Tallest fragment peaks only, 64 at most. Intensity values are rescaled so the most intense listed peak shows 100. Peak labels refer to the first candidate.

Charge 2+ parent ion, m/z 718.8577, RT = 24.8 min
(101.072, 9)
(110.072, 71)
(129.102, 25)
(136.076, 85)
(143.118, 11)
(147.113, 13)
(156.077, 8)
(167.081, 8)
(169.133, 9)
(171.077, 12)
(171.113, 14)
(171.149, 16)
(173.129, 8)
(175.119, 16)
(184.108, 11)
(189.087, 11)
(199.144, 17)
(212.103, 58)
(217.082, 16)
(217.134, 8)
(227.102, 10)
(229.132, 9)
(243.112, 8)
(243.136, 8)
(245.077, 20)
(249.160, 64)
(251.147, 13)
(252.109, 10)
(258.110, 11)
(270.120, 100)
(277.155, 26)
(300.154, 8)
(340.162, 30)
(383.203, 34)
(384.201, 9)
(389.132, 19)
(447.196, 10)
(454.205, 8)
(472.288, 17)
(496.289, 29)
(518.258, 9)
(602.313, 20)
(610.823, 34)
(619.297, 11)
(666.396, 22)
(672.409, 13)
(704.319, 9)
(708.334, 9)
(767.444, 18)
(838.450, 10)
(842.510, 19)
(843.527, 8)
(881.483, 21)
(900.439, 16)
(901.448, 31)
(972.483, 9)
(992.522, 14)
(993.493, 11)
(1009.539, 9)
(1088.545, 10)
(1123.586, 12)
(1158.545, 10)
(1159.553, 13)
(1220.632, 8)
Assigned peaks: 270.120 y2 +HN, 383.203 y3 +I, 496.289 y4 +I, 666.396 y6 +GI, 767.444 y7 +T, 881.483 y8 +N, 1009.539 y9 +Q, 1123.586 y10 +N, 1220.632 y11 +P, 610.823 y11^2+, 217.082 b2 +TD, 252.109 y2-H2O, 992.522 y9-NH3, 602.313 y11-NH3^2+, 189.087 a2, 340.162 int(PNQ), 454.205 int(PNQN), 101.072 Q immonium, 110.072 H immonium
Candidates, best first:
- TDPNQNTGIIIHN - 99%
Mods: none
Calculated monoisotopic mass: 1435.7056 Da
Precursor error: -3.3 ppm
Explained intensity: 39%
Bonds covered: 9 of 12
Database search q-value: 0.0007
Measured neutral mass: 1435.701 Da
Termini: one end was not made by the enzyme
Order not shown by the fragments: T1-D2, G8-I9, H12-N13

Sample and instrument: The sample was digested using trypsin. Spectrometer: Q Exactive.